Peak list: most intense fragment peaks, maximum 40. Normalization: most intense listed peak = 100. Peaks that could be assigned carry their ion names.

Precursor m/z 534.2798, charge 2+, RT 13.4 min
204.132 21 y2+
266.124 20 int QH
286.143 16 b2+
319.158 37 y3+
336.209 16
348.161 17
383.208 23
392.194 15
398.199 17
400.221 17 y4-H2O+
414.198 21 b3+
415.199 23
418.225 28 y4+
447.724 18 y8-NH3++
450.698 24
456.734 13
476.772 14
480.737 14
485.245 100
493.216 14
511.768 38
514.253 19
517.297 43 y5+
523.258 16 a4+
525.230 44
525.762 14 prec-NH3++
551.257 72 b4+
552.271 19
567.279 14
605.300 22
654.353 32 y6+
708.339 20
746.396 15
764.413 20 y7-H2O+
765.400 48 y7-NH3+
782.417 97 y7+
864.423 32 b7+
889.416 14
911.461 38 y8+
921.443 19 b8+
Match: [+57.0215]-VEQHVVDGK
Reliability: 85%
Other candidates: something else (15%)
Mods: carbamidomethylation on the N-terminus | Calculated mass: 1066.5407 Da | Error: +4.0 ppm | Explained intensity: 55% | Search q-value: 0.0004 | Protein: RNA-splicing ligase RtcB homolog (RTCB, Q9Y3I0) | Measured neutral mass: 1066.545 Da

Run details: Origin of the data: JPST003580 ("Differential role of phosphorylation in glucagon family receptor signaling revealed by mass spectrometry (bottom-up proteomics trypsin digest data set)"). The sample derives from Homo sapiens. The sample: strain: FreeStyle 293-F; material: cells; treatment: biotinylated GCGR antagonist; dose: 1 µM; time: 10 min. The enzyme used for digestion was trypsin.